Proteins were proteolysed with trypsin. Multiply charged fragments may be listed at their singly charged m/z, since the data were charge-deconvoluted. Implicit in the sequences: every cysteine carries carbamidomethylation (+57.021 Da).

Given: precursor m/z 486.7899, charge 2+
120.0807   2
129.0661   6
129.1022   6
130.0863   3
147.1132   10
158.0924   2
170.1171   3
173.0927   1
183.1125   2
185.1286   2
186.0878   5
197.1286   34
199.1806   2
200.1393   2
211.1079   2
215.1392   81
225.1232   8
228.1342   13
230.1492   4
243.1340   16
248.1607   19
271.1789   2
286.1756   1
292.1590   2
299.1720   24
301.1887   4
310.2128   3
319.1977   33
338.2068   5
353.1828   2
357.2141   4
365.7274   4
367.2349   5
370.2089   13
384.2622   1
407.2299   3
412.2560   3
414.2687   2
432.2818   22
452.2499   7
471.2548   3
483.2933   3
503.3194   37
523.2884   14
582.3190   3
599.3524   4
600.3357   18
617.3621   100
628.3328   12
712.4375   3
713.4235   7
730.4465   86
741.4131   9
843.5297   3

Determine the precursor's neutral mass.
971.565 Da, obtained as 2 × (m/z − 1.00728).

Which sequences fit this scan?
* EIINALATK - almost certain, 99%

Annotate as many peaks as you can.
617.3621 y6, 730.4465 y7, 215.1392 a2, 503.3194 y5, 319.1977 y3, 299.1720 internal-INA, 432.2818 y4, 248.1607 y2, 600.3357 y6-NH3, 243.1340 b2, 523.2884 b5-H2O, 228.1342 internal-IN, 370.2089 internal-NALA, 147.1132 y1, 225.1232 b2-H2O, 713.4235 y7-NH3, 452.2499 b4-H2O, 129.1022 y1-H2O, 186.0878 internal-NA, 338.2068 b3-H2O, 365.7274 y7²⁺, 230.1492 y2-H2O, 599.3524 y6-H2O, 357.2141 y7-NH3²⁺, 301.1887 y3-H2O, 412.2560 internal-IINA, 712.4375 y7-H2O, 130.0863 y1-NH3, 843.5297 y8, 185.1286 internal-AL, 158.0924 internal-NA-CO, 200.1393 internal-IN-CO, 414.2687 y4-H2O, 286.1756 internal-LAT, 173.0927 internal-AT

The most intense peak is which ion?
The peak at m/z 617.3621 belongs to y6, i.e. the last 6 residues (NALATK), charge 1+.

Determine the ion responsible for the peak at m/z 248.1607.
m/z 248.1607 is assigned as y2, that is, the last 2 residues (TK), charge 1+.